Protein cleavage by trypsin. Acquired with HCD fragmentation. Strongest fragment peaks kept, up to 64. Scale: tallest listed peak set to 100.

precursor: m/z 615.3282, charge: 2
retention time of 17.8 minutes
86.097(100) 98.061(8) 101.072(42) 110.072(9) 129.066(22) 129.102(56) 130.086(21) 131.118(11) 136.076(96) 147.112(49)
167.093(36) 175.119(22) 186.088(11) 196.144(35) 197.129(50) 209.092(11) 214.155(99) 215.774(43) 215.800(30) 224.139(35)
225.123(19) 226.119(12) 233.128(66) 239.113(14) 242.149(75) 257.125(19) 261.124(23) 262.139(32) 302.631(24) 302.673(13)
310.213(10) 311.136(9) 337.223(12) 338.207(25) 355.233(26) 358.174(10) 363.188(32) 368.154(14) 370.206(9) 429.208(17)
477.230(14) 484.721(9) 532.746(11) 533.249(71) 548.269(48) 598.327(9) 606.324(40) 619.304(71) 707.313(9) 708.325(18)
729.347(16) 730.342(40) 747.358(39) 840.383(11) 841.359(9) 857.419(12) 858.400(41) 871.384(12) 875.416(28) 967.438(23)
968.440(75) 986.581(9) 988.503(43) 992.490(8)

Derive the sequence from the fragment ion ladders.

The precursor's neutral mass is 1228.642 Da, given m/z 615.3282 and charge 2+.

We read the y series from the C-terminus, starting from water plus a proton (19.018):
y1 147.112: +128.094 = K
y2 262.139: +115.027 = D
y3 363.188: +101.049 = T
y5 548.269: +185.081 = a gap (could be A + N, or G + Q, in either order)
y6 619.304: +71.035 = A
y7 747.358: +128.054 = Q
y8 875.416: +128.058 = Q
y9 988.503: +113.087 = L/I
From the final y ion to the whole peptide (MH+): 241.15 = a gap (could be L/I + Q, in either order)

The b series is read from the N-terminus and starts from a proton (1.007):
b2 242.149: +241.142 = a gap (could be L/I + Q, in either order)
b3 355.233: +113.084 = L/I

So far the sequence reads <gap 241.142>LQQA<gap 185.081>TDK, with masses in place of the unread parts. L stands for leucine or isoleucine, which have the same mass.

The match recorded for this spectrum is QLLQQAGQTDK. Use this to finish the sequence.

- QL: calculated 241.143, observed 241.142
- GQ: calculated 185.080, observed 185.081
Total: 1228.641 Da calculated, 1228.642 Da from the precursor.

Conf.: 99%
Fragment assignments: 86.10: Imm-L/I; 101.07: a1; 129.07: internal AG; 129.10: y1-H2O; 130.09: y1-NH3; 147.11: y1; 186.09: internal GQ; 214.16: a2; 224.14: b2-H2O; 225.12: b2-NH3; 242.15: b2; 257.13: internal QQ; 262.14: y2; 337.22: b3-H2O; 338.21: b3-NH3; 355.23: b3; 358.17: internal AGQT; 363.19: y3; 370.21: internal LQQ; 429.21: y8-H2O²⁺; 548.27: y5; 606.32: parent-H2O²⁺; 619.30: y6; 729.35: y7-H2O; 747.36: y7; 858.40: y8-NH3; 875.42: y8; 988.50: y9